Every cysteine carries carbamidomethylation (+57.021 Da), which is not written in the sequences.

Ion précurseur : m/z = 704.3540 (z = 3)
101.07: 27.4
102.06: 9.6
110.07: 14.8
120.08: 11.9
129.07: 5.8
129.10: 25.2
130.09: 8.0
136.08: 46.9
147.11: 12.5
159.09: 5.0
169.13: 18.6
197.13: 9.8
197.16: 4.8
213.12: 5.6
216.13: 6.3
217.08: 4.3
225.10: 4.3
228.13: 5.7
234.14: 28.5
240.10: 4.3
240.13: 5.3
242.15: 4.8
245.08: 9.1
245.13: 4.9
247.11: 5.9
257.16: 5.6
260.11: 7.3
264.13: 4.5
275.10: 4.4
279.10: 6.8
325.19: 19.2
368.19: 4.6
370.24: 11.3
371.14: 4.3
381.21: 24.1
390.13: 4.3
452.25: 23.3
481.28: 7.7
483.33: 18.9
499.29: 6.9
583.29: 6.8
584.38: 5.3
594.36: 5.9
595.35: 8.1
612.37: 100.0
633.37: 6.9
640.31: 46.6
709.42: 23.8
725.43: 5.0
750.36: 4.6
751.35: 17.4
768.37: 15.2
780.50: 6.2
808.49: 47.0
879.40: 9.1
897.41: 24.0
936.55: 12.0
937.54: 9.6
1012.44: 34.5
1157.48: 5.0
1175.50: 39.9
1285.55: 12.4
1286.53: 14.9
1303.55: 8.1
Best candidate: KQLIEPVQYDEQGMAFSK
Confidence: 99%
Close rivals: none found
Mods: none
Elemental formula: C94H147N23O30S
Error: -0.2 ppm
Bond coverage: 16 of 17
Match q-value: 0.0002
Protein match: Small ribosomal subunit protein uS9m (MRPS9, P82933)
Location: 254-271
Taxon: Homo sapiens
Order not fixed by the main ion series: K1-Q2
Explained peaks:
147.11,y1
234.14,y2
381.21,y3
452.25,y4
583.29,y5
640.31,y6
768.37,y7
897.41,y8
1012.44,y9
1175.50,y10
1303.55,y11
257.16,b2
370.24,b3
483.33,b4
612.37,b5
709.42,b6
808.49,b7
936.55,b8
129.10,y1-H2O
130.09,y1-NH3
216.13,y2-H2O
751.35,y7-NH3
879.40,y8-H2O
1285.55,y11-H2O
1286.53,y11-NH3
240.13,b2-NH3
120.08,b2-H2O^2
594.36,b5-H2O
595.35,b5-NH3
584.38,a5
780.50,a7
169.13,internal PV-CO
197.13,internal PV
217.08,internal DE-CO
228.13,internal VQ
242.15,internal QL
245.08,internal DE
260.11,internal GMA
279.10,internal YD
325.19,internal PVQ
101.07,imm(Q)
102.06,imm(E)
136.08,imm(Y)

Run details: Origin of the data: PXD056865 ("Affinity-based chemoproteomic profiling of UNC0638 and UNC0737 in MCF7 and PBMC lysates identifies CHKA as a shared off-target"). Taxon: Homo sapiens. Conditions of this sample: strain: MCF7; material: whole cell lysate; extract: affinity pull-down on immobilised UNC0965 (biotinylated UNC0638). The enzyme used for digestion was trypsin. The instrument used was Q Exactive. Multiply charged fragments may be listed at their singly charged m/z, since the data were charge-deconvoluted.